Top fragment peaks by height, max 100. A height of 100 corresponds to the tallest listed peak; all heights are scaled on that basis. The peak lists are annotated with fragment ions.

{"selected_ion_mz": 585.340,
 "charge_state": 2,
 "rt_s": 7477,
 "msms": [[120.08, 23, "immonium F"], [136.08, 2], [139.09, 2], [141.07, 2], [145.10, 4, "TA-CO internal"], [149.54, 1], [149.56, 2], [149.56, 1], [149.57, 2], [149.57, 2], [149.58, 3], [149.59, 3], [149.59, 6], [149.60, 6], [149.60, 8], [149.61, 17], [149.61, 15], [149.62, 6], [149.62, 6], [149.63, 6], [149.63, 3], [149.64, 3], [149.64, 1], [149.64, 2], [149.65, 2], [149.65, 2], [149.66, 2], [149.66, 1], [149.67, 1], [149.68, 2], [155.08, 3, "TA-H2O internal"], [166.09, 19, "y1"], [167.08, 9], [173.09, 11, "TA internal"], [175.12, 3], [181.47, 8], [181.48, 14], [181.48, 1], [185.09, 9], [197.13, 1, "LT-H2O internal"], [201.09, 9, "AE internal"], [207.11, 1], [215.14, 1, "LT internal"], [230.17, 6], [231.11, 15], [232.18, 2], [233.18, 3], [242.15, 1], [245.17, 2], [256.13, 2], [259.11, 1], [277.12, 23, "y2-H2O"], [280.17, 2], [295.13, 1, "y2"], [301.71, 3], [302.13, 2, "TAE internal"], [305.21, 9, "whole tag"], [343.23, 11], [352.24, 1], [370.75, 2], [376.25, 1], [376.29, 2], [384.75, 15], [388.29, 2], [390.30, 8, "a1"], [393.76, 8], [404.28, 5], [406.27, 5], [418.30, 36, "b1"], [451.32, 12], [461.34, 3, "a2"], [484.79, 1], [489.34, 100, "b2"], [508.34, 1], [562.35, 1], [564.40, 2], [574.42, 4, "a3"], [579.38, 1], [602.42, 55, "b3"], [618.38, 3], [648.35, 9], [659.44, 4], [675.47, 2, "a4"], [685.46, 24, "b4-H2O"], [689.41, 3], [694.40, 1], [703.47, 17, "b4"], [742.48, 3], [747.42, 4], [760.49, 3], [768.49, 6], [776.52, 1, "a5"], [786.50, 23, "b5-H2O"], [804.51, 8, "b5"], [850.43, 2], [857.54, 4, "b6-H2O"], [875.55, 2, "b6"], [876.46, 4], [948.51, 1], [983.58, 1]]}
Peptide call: (+304.21)-LALTTAEF
Conf.: firm
Modified residues: a TMTpro tag on the N-terminus | Chemical formula: C48[13C]7H89N9[15N]2O16 | Calculated monoisotopic mass: 1168.6664 Da | Explained intensity: 56% | Bond coverage: 7 of 7 | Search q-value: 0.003 | Termini: one end was not made by the enzyme

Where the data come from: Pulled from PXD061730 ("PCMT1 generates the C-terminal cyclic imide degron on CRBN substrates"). Species listed for the study: Homo sapiens and Mus musculus. Conditions of this sample: run type: fraction series; material: hippocampus; tmt channels: wild type and Crbn knockout mice (4 each); fraction: 10. The sample was digested using trypsin. Instrument: Orbitrap Eclipse; fragmentation: HCD.